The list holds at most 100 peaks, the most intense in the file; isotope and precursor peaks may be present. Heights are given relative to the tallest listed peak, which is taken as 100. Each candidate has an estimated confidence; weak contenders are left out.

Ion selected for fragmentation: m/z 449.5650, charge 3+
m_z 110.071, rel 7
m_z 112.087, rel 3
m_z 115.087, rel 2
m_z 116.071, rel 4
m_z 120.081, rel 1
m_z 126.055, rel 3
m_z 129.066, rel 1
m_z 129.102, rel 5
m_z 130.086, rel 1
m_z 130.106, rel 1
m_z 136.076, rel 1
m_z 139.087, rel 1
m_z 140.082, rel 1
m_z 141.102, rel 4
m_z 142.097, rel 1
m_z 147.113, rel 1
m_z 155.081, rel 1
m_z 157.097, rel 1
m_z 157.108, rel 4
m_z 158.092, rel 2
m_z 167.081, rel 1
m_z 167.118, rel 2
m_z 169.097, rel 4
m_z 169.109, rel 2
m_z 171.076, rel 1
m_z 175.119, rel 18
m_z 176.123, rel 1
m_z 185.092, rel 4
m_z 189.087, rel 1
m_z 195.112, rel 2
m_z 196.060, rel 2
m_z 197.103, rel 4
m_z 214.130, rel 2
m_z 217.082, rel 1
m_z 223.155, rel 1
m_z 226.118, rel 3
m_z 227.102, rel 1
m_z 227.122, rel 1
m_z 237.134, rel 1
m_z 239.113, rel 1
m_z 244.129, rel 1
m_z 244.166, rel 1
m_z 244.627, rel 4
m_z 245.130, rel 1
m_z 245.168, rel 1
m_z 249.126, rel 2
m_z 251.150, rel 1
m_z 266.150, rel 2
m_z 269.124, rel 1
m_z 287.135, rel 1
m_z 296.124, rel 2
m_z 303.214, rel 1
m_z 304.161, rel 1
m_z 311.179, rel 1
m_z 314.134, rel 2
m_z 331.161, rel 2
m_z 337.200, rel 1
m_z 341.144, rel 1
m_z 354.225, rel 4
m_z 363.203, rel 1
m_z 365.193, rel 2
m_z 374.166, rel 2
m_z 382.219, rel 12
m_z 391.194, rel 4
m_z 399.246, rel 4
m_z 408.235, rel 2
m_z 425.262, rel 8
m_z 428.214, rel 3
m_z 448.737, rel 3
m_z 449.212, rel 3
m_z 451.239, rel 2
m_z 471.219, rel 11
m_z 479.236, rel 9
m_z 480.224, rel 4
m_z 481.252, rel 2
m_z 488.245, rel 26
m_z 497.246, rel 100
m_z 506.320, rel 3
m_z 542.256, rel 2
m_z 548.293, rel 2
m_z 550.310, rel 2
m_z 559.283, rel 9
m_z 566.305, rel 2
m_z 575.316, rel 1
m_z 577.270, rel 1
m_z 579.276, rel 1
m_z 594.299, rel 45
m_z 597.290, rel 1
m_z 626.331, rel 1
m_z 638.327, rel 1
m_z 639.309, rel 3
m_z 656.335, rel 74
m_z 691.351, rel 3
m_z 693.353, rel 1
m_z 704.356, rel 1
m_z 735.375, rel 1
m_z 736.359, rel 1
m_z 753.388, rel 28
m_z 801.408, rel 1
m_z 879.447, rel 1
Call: RGPADPPPAPSER
Est. probability: 99%
Elemental formula: C57H91N19O19; Calculated monoisotopic mass: 1345.6739 Da; Explained intensity: 83%; Precursor neutral mass: 1345.673 Da; Order taken from the database: R1-G2
Ion assignments:
y1: 175.119
y2: 304.161
y3: 391.194
y4: 488.245
y4²⁺: 244.627
y5: 559.283
y6: 656.335
y7: 753.388
b2: 214.130
b3: 311.179
b4: 382.219
b5: 497.246
b5²⁺: 249.126
b6: 594.299
b7: 691.351
y1-H2O: 157.108
y1-NH3: 158.092
y2-NH3: 287.135
y3-NH3: 374.166
y4-NH3: 471.219
y5-NH3: 542.256
y6-H2O: 638.327
y6-NH3: 639.309
y7-H2O: 735.375
y7-NH3: 736.359
b2-NH3: 197.103
b4-NH3: 365.193
b5-H2O: 479.236
b5-NH3: 480.224
b6-NH3: 577.270
a4: 354.225
a6: 566.305
internal-PA-CO: 141.102
internal-GP: 155.081
internal-PS-CO: 157.097
internal-PS-H2O: 167.081
internal-PP-CO: 167.118
internal-PA: 169.097
internal-PS: 185.092
internal-SE-CO: 189.087
internal-PP: 195.112
internal-SE: 217.082
internal-GPA: 226.118
internal-PPA: 266.150
internal-PSE-H2O: 296.124
internal-PSE: 314.134
internal-GPAD: 341.144
internal-PPPA: 363.203
internal-PPAPSE: 579.276
imm(R-NH3): 112.087
y1 iso1: 176.123
internal-GPA iso1: 227.122
y4²⁺ iso1: 245.130

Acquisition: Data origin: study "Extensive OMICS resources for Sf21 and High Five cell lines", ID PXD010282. The study covers Spodoptera frugiperda and Trichoplusia ni. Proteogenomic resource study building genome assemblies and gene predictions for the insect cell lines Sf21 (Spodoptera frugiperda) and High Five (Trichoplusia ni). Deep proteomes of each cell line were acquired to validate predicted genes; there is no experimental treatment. The sample: strain: Sf21; material: cells; extract: tryptic peptides, high pH reversed-phase prefractionated; method: MaxQuant Andromeda peak list, HCD FTMS. Enzyme used for proteolysis: trypsin. Fragments with a clear isotope pattern were recalculated as singly charged ions.